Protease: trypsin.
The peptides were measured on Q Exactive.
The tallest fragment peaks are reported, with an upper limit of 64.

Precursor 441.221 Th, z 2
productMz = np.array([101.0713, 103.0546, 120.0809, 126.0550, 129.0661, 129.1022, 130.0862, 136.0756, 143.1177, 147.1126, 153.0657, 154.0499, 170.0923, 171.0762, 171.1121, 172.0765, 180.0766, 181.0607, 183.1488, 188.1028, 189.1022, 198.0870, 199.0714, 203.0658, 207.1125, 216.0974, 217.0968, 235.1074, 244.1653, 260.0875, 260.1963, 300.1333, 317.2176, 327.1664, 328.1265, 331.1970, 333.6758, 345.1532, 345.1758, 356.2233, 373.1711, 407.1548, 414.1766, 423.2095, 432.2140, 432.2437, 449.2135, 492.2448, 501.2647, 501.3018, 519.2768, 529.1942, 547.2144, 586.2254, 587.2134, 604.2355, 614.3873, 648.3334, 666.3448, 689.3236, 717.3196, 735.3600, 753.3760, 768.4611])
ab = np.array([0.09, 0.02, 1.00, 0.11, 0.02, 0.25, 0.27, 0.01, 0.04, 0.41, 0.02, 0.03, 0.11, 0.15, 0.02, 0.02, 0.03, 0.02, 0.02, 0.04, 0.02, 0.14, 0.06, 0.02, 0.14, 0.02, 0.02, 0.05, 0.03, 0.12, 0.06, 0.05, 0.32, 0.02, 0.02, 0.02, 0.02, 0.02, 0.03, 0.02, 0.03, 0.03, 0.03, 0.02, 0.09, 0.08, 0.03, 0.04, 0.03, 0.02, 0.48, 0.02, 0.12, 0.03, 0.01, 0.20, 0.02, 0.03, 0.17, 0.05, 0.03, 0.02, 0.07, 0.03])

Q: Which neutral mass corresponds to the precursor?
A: Using (m/z − 1.00728) × 2, the mass is 880.427 Da.

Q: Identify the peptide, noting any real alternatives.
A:
1. QSFSDGLK	0.99

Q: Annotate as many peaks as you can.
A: immonium F at 120.0809 | y5 at 519.2768 | y1 at 147.1126 | y3 at 317.2176 | y1-NH3 at 130.0862 | y1-H2O at 129.1022 | b6-H2O at 604.2355 | y6 at 666.3448 | b2-H2O at 198.0870 | internal SF-CO at 207.1125 | b5-H2O at 547.2144 | internal SDG at 260.0875 | precursor-H2O++ at 432.2140 | a1 at 101.0713 | y4 at 432.2437 | y7 at 753.3760 | b2-NH3 at 199.0714 | y2 at 260.1963 | internal SF at 235.1074 | internal GL-CO at 143.1177 | a2 at 188.1028 | b7-H2O at 717.3196 | internal FSDG at 407.1548 | y5-H2O at 501.2647 | y6-H2O at 648.3334 | internal SDGL at 373.1711 | y6++ at 333.6758 | internal GL at 171.1121 | b2 at 216.0974 | internal SD at 203.0658 | internal SF-H2O at 217.0968 | y7-H2O at 735.3600 | b3-H2O at 345.1532

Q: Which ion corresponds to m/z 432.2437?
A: The peak at m/z 432.2437 is assigned to y4, which represents the last 4 residues (DGLK), charge 1+.